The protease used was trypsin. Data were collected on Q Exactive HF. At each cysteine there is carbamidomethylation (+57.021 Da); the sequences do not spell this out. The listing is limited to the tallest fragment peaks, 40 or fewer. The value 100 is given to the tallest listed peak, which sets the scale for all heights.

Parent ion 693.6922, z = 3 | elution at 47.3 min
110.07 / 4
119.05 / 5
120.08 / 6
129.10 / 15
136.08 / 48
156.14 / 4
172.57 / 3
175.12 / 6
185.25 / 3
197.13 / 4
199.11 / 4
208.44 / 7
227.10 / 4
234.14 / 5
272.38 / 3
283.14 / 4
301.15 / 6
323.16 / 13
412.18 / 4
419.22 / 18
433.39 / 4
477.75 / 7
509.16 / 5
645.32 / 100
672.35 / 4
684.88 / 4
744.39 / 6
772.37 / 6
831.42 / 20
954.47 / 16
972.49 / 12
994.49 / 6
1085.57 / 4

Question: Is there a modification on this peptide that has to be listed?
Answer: No, none to report.

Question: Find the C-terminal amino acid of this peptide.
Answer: Residue: lysine (K).

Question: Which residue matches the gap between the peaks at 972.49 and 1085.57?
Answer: That is a gap of 113.08, so it matches leucine or isoleucine (L/I) (residue mass 113.08).

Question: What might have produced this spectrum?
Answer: NSVKVDELSLYSVPEGQSK, 0.99

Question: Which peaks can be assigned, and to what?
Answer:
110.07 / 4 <unknown>
119.05 / 5 <unknown>
120.08 / 6 <unknown>
129.10 / 15 <y1-H2O>
136.08 / 48 <immonium Y>
156.14 / 4 <unknown>
172.57 / 3 <unknown>
175.12 / 6 <unknown>
185.25 / 3 <unknown>
197.13 / 4 <int. VP>
199.11 / 4 <int. PE-CO>
208.44 / 7 <unknown>
227.10 / 4 <int. PE>
234.14 / 5 <y2>
272.38 / 3 <unknown>
283.14 / 4 <b3-H2O>
301.15 / 6 <b3>
323.16 / 13 <y6++>
412.18 / 4 <int. PEGQ>
419.22 / 18 <y4>
433.39 / 4 <unknown>
477.75 / 7 <b9-H2O++>
509.16 / 5 <unknown>
645.32 / 100 <y6>
672.35 / 4 <unknown>
684.88 / 4 <unknown>
744.39 / 6 <y7>
772.37 / 6 <b7>
831.42 / 20 <y8>
954.47 / 16 <unknown>
972.49 / 12 <b9>
994.49 / 6 <y9>
1085.57 / 4 <b10>

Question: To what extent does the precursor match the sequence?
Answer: The deviation from the calculated m/z of 693.6917 is +0.8 ppm.

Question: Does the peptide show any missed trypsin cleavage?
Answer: No cut occurred after K4, so the count is 1.